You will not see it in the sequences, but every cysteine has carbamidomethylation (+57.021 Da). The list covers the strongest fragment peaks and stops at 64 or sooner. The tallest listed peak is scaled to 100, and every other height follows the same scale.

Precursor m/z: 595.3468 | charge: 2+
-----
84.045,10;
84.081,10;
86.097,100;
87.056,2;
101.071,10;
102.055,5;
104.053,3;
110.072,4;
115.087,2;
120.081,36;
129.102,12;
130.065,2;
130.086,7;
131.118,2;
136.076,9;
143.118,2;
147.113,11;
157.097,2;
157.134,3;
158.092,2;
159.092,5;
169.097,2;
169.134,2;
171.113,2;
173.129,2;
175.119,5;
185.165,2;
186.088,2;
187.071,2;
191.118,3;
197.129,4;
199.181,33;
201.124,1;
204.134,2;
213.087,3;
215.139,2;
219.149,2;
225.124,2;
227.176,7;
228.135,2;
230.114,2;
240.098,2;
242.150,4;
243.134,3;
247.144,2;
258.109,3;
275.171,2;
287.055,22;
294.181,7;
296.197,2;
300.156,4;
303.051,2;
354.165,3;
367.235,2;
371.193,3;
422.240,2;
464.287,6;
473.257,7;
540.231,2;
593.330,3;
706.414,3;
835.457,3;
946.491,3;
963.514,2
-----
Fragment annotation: 147.113: y1 +K | 294.181: y2 +F | 464.287: y4 +GL | 593.330: y5 +E | 706.414: y6 +L | 835.457: y7 +E | 963.514: y8 +Q | 227.176: b2 +II | 129.102: y1-H2O | 130.086: y1-NH3 | 946.491: y8-NH3 | 473.257: y8-H2O++ | 199.181: a2 | 143.118: internal-GL-CO | 171.113: internal-GL | 187.071: internal-EG | 215.139: internal-EL-CO | 225.124: internal-EL-H2O | 230.114: internal-QE-CO | 240.098: internal-QE-H2O | 242.150: internal-IQ | 243.134: internal-EL | 258.109: internal-QE | 300.156: internal-LEG | 371.193: internal-IQE | 84.045: E-H2O immonium | 84.081: K-NH3 immonium | 86.097: L/I immonium | 101.071: Q immonium | 102.055: E immonium | 120.081: F immonium
Candidate: IIQELEGLFK (99%)
Modified residues: none
Error: +3.0 ppm
Bond coverage: 7 of 9
Protein: Pyruvate dehydrogenase E1 component (aceE, A0A289G9Q7)
Observed mass: 1188.679 Da
Stretches of unproven order: G7-L8

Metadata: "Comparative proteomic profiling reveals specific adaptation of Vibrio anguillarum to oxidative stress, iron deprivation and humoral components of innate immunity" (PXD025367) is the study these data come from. The biological source of the sample is Vibrio anguillarum. Protease for the digest: trypsin. Setup: Q Exactive, HCD.